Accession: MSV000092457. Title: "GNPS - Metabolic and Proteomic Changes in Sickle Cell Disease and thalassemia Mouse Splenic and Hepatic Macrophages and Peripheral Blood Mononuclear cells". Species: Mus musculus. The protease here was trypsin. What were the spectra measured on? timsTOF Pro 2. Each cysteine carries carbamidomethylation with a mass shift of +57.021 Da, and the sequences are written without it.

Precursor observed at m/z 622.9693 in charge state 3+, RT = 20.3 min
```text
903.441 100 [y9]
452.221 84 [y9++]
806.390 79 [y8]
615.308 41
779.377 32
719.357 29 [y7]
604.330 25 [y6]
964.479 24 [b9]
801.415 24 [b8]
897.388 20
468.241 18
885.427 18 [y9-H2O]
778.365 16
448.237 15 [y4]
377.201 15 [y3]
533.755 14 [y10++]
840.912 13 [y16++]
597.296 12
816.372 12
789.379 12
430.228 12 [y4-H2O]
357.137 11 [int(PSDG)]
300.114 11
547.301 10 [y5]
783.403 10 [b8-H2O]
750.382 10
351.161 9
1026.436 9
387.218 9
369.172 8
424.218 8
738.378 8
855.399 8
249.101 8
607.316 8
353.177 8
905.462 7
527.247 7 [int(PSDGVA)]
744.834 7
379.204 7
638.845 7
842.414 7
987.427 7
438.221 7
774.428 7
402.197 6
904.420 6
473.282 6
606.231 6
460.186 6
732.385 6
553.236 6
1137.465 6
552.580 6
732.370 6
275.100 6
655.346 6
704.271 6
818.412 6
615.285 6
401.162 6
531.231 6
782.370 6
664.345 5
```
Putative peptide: SVPMSTVVYPSDGVATEK (prob. 0.75)
Precursor neutral mass: 1865.886 Da